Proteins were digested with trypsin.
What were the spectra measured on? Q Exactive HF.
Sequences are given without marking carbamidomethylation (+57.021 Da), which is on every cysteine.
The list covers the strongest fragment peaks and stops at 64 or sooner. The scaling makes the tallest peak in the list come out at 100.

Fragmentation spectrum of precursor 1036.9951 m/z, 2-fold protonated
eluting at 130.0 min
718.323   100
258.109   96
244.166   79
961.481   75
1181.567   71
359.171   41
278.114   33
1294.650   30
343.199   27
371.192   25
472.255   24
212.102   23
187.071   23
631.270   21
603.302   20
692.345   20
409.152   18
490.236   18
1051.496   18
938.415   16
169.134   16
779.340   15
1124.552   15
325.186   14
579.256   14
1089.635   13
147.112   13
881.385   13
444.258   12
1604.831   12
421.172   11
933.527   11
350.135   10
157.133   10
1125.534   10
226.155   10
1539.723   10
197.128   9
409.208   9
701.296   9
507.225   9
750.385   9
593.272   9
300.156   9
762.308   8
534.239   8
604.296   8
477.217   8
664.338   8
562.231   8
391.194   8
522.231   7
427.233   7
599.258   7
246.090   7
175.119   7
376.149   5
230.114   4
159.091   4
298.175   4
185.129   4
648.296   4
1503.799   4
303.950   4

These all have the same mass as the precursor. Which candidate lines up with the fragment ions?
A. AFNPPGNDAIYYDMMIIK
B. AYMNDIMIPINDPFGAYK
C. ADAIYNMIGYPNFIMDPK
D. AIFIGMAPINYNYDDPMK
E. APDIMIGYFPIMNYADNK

ADAIYNMIGYPNFIMDPK, listed as C.

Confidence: 0.99
Fragment matches:
ion	m/z
y1+	147.11
y2+	244.17
y4+	490.24
y6+	750.39
y8+	961.48
y9+	1124.55
y10+	1181.57
y11+	1294.65
y13+	1539.72
b2+	187.07
b3+	258.11
b4+	371.19
b6+	648.30
b7+	779.34
y2-H2O+	226.16
b6-NH3+	631.27
b7-NH3+	762.31
a3+	230.11
a4+	343.20
int AI-CO	157.13
int AI	185.13
int PN	212.10
int NM	246.09
int YN	278.11
int DAI	300.16
int PNF	359.17
int YNM	409.15
int PNFI	472.26
int FIMD	507.23
int YPNF	522.23
int PNFIMD	718.32